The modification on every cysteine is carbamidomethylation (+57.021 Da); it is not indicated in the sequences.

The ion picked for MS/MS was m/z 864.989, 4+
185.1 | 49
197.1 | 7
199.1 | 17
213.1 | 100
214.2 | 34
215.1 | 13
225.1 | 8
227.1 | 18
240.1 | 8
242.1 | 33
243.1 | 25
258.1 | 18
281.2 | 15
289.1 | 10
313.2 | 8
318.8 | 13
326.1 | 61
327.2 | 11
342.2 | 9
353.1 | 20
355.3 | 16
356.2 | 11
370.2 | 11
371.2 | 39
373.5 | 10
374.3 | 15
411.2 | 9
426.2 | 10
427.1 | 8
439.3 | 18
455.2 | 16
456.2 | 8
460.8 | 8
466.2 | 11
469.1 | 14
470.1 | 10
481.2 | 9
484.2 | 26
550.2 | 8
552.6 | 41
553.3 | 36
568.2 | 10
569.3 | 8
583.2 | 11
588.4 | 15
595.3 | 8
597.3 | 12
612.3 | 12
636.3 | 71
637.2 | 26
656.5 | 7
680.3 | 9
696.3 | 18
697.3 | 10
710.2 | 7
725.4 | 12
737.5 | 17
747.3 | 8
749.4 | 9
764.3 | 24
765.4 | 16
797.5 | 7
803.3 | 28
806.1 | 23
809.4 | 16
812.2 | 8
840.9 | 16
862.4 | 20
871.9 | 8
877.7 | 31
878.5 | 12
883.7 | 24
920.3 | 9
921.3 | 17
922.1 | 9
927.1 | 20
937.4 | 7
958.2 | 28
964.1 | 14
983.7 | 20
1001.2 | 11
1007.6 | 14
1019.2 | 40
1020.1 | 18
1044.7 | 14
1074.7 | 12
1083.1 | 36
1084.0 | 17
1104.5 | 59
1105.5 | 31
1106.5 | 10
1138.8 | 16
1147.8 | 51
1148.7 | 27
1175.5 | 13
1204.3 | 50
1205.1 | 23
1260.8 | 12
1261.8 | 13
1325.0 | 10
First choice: VLILEQIQILEQALELHGQLAPSGVQPLHNR, very high, 99%
Modifications: none
Chemical formula: C155H258N44O45
Matched intensity: 45%
Bonds covered: 21 of 30
Species: Drosophila melanogaster
Observed mass: 3455.927 Da
Order taken from the database: V1-L2, A13-L14, H17-L20, P22-S23, G24-V25, P27-L28, N30-R31
Peak assignments:
- y2, 289.1
- y3, 426.2
- y5, 636.3
- y5++, 318.8
- y6, 764.3
- y8, 920.3
- y8++, 460.8
- y10, 1104.5
- y11, 1175.5
- y11++, 588.4
- y15++, 806.1
- y16++, 862.4
- y17++, 927.1
- y19++, 1019.2
- y20++, 1083.1
- y21++, 1147.8
- y22++, 1204.3
- b2, 213.1
- b3, 326.1
- b4, 439.3
- b5, 568.2
- b6, 696.3
- b7, 809.4
- b8, 937.4
- y6-NH3, 747.3
- b5-H2O, 550.2
- a2, 185.1
- y18++ or b17-H2O++, 983.7
- y5 M+1, 637.2
- b6 M+1, 697.3
- y10 M+1, 1105.5

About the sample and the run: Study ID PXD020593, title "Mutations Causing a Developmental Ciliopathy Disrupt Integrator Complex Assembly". The study covers Drosophila melanogaster and Homo sapiens. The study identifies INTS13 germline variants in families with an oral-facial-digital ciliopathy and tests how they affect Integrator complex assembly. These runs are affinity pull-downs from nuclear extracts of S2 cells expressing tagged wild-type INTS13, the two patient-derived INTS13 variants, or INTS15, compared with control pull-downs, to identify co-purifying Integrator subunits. Conditions of this sample: strain: S2. Proteins were digested with trypsin. Data acquired on Orbitrap Fusion. Fragment m/z values are accurate only to about 0.5.